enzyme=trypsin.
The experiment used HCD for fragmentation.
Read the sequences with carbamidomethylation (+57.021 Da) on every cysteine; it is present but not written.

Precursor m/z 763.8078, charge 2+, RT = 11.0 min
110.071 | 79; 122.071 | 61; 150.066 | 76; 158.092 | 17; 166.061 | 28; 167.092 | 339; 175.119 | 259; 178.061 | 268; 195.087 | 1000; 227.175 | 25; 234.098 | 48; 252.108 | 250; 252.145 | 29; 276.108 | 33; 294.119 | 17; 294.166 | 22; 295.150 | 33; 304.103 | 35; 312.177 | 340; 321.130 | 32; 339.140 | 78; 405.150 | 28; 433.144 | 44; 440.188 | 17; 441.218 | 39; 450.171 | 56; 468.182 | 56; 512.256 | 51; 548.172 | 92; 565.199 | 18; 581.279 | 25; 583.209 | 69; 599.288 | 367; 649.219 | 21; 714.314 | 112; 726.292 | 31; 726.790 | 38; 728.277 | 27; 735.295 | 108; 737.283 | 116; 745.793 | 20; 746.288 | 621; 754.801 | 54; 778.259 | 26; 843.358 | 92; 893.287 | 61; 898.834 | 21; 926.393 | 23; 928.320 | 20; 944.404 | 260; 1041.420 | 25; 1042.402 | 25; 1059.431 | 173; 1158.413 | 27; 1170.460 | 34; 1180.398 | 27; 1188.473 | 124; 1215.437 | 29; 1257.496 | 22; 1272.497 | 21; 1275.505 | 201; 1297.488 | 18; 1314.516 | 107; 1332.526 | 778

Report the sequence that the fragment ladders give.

Converting the precursor at m/z 763.8078 (2+) to neutral mass gives 1525.601 Da.

With water plus a proton (19.018) as the starting point, the y ladder from the C-terminus reads:
y1 175.119: +156.101 = R
y2 312.177: +137.058 = H
y3 441.218: +129.041 = E
y4 512.256: +71.038 = A
y5 599.288: +87.032 = S
y6 714.314: +115.026 = D
y7 843.358: +129.044 = E
y8 944.404: +101.046 = T
y9 1059.431: +115.027 = D
y10 1188.473: +129.042 = E
y11 1275.505: +87.032 = S
y12 1332.526: +57.021 = G
From the final y ion to the whole peptide (MH+): 194.08 = tentatively G + H, order unknown

b ladder as read from the N-terminus, with a proton (1.007) as the base:
b2 195.087: +194.080 = tentatively G + H, order unknown
b3 252.108: +57.021 = G
b4 339.140: +87.032 = S
b5 468.182: +129.042 = E
b6 583.209: +115.027 = D
b ion 928.320: +345.111 = a gap of unknown composition
b ion 1215.437: +287.117 = tentatively T + W, order unknown
Spacing between the final b ion and MH+ minus water: 293.16 = tentatively H + R, order unknown

These singly charged ions give only part of the sequence: [194.080 Da]GSEDTEDSAEHR.

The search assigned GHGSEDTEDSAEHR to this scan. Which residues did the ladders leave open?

194.080: GH, 194.080 by calculation
The peptide's calculated mass is 1525.603 Da.

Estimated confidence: confident
Assigned peaks: {"175.119": "y1", "312.177": "y2", "441.218": "y3", "512.256": "y4", "599.288": "y5", "714.314": "y6", "843.358": "y7", "944.404": "y8", "1059.431": "y9", "1188.473": "y10", "1275.505": "y11", "1332.526": "y12", "735.295": "y13++", "195.087": "b2", "252.108": "b3", "339.140": "b4", "468.182": "b5", "583.209": "b6", "928.320": "b9", "1215.437": "b12", "158.092": "y1-NH3", "294.166": "y2-H2O", "295.150": "y2-NH3", "581.279": "y5-H2O", "926.393": "y8-H2O", "1041.420": "y9-H2O", "1042.402": "y9-NH3", "1170.460": "y10-H2O", "1257.496": "y11-H2O", "1314.516": "y12-H2O", "726.292": "y13-H2O++", "234.098": "b3-H2O", "321.130": "b4-H2O", "450.171": "b5-H2O", "565.199": "b6-H2O", "167.092": "a2", "440.188": "a5", "754.801": "p-H2O++", "110.071": "imm H", "726.790": "y13-H2O++ 13C"}